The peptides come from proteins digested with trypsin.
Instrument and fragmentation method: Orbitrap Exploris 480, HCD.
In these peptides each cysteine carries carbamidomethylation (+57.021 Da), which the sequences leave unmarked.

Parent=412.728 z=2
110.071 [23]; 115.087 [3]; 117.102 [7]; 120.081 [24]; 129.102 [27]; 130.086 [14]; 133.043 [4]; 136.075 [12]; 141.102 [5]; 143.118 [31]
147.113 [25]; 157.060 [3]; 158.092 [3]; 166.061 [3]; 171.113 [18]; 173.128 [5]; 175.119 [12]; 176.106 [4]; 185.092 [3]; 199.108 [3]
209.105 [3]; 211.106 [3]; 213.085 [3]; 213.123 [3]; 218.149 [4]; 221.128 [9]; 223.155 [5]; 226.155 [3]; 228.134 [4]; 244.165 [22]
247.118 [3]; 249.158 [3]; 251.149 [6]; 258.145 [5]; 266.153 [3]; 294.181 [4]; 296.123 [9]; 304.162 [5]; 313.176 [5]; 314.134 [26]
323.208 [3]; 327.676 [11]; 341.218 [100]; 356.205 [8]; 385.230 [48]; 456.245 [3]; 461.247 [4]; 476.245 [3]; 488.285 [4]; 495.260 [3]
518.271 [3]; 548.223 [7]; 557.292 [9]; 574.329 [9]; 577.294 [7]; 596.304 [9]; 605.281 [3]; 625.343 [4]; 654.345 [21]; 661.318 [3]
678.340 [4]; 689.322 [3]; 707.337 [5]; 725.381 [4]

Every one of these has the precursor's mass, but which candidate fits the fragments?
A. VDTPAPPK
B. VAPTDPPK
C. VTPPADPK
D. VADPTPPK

Select B (VAPTDPPK). b and y ions matched in the spectrum: 5 for A, 10 for B, 4 for C and 8 for D.

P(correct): 0.99
Assignments: [(147.113, "y1 +K"), (244.165, "y2 +P"), (341.218, "y3 +P"), (456.245, "y4 +D"), (557.292, "y5 +T"), (654.345, "y6 +P"), (327.676, "y6^2+"), (725.381, "y7 +A"), (171.113, "b2 +VA"), (678.340, "b7"), (129.102, "y1-H2O"), (130.086, "y1-NH3"), (226.155, "y2-H2O"), (323.208, "y3-H2O"), (143.118, "a2"), (185.092, "internal DP-CO"), (199.108, "internal PT"), (213.085, "internal DP"), (296.123, "internal PTD-H2O"), (314.134, "internal PTD")]